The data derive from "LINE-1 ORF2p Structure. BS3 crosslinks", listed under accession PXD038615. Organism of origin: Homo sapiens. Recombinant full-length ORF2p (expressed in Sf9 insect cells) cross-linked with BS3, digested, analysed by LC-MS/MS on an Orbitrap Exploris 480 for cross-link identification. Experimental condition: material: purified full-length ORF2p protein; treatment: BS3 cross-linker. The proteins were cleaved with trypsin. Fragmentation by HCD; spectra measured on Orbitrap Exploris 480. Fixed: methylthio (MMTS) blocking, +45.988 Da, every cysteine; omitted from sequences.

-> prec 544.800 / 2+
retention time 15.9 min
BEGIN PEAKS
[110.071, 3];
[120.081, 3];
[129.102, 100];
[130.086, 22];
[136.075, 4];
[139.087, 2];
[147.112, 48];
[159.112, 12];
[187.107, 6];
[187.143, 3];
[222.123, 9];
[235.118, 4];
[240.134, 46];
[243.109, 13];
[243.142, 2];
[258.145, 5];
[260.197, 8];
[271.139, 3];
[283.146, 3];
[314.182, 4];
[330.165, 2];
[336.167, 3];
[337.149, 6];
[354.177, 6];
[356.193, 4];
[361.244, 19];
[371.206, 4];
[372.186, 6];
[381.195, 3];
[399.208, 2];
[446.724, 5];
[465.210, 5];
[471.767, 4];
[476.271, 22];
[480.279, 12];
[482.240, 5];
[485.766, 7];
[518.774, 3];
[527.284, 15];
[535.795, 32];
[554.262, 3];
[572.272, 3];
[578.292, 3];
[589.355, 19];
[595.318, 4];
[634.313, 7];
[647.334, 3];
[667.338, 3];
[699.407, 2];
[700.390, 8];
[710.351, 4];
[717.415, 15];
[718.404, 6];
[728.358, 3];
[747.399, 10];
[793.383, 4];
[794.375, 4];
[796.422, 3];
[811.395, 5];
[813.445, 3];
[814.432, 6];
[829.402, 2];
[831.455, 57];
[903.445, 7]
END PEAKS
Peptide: EKNQIDTIK (0.99)
Monoisotopic mass: 1087.5873 Da
Backbone bonds with an ion: 8 of 8
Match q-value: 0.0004
From protein: LINE-1 retrotransposable element ORF2 protein (O00370)
Residues: 386-394
Taxon: Homo sapiens
Precursor neutral mass: 1087.585 Da
Residues the ladder does not order: none
Identified fragments:
y1-H2O	129.102
y1-NH3	130.086
y1	147.112
b2-H2O	240.134
internal NQ	243.109
b2	258.145
y2	260.197
internal IDT	330.165
b3-H2O	354.177
internal NQI	356.193
y3	361.244
internal KNQ	371.206
b3	372.186
y8-NH3 2+	471.767
y4	476.271
y8 2+	480.279
b4-H2O	482.240
precursor-H2O 2+	535.795
y5	589.355
b5-H2O	595.318
y6-H2O	699.407
y6-NH3	700.390
b6-H2O	710.351
y6	717.415
b6	728.358
b7-H2O	811.395
y7-H2O	813.445
y7-NH3	814.432
b7	829.402
y7	831.455